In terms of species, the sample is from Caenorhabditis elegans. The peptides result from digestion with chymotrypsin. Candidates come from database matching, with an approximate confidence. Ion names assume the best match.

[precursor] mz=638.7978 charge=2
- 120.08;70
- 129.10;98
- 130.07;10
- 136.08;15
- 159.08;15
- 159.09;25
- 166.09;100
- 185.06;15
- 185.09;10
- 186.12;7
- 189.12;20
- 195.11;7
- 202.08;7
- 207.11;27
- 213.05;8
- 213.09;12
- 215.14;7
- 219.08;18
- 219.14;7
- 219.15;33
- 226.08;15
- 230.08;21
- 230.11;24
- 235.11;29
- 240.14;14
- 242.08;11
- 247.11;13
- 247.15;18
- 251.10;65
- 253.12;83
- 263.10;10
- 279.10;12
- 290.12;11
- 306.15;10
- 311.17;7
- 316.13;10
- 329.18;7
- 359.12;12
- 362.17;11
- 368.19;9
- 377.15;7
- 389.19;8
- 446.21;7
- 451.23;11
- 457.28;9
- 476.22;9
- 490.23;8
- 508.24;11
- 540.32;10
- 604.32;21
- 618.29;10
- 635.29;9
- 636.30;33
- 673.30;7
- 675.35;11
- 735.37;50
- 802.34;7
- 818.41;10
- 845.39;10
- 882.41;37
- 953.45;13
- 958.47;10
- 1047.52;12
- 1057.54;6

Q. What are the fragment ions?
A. F immonium at 120.08; Y immonium at 136.08; AS internal at 159.08; y1 at 166.09; M[Oxidation]A internal at 219.08; TQ internal at 230.11; y2-H2O at 235.11; VM[Oxidation] internal at 247.11; a2 at 251.10; y2 at 253.12; b2 at 279.10; M[Oxidation]AA internal at 290.12; y3-H2O at 306.15; TQV-H2O internal at 311.17; TQV internal at 329.18; b6(2+) at 368.19; M[Oxidation]AAS internal at 377.15; b3-H2O at 389.19; QVM[Oxidation]A internal at 446.21; KTQV internal at 457.28; TQVM[Oxidation] internal at 476.22; b4-H2O at 490.23; b4 at 508.24; b5-H2O at 618.29; b5 at 636.30; b6 at 735.37; b7-CH4SO at 818.41; b7 at 882.41; b8 at 953.45; b10-CH4SO at 1047.52

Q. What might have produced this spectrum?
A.
  DYKTQVM[Oxidation]AASF (confident)

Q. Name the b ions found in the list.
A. b2, b4, b5, b6, b7 and b8.

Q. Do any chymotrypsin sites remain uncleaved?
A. 1 (after Y2).

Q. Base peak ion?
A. The peak at m/z 166.09 belongs to y1, i.e. the last residue (F), charge 1+.

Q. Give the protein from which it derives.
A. Transaldolase (tald-1, Q966C7), residues 217 to 227.